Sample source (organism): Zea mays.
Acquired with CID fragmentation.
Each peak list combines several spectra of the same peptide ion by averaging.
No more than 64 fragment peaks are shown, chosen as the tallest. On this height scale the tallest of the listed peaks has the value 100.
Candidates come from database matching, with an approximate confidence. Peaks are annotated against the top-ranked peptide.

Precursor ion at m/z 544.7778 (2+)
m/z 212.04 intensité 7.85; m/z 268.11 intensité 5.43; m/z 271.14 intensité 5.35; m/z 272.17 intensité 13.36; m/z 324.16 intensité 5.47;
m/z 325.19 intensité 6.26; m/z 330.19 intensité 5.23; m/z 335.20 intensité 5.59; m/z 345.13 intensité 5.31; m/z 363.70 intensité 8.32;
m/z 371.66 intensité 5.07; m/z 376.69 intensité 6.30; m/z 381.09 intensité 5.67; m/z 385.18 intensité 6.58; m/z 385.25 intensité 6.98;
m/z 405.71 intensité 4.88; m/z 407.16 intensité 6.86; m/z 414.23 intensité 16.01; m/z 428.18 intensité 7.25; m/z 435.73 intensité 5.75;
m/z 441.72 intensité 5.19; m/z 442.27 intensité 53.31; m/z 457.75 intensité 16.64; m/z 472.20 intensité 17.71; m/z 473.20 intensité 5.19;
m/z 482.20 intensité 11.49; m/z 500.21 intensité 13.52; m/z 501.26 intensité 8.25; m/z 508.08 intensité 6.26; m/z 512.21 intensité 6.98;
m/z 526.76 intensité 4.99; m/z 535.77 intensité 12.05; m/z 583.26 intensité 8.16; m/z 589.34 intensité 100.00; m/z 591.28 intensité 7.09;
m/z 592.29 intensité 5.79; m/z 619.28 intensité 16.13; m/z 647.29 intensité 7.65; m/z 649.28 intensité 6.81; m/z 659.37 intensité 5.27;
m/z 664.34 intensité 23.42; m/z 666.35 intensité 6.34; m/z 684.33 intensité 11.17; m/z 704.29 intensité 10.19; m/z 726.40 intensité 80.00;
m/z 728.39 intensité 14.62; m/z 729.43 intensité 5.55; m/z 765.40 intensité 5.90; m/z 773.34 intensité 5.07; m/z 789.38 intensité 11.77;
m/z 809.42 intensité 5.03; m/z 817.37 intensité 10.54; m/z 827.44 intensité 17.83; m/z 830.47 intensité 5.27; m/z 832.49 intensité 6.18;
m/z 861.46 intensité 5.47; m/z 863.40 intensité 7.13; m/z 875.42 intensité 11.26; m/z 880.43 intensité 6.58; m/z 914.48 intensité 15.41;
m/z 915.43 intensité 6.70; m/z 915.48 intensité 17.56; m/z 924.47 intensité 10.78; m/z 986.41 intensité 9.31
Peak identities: 272.17 -> y2; 385.25 -> y3; 442.27 -> y4; 589.34 -> y5; 726.40 -> y6; 363.70 -> y6++; 827.44 -> y7; 414.23 -> y7++; 914.48 -> y8; 457.75 -> y8++; 501.26 -> y9++; 500.21 -> b5; 704.29 -> b7; 817.37 -> b8; 809.42 -> y7-H2O; 405.71 -> y7-NH3++; 345.13 -> b4-H2O; 482.20 -> b5-H2O; 472.20 -> a5; 789.38 -> a8; 535.77 -> parent-H2O++; 473.20 -> a5 isotope; 915.48 -> y8 isotope
Proposed peptide: SSSTHFGLPR, 99%
Modifications: none; Calculated mass: 1087.5411 Da; Intensity explained: 60%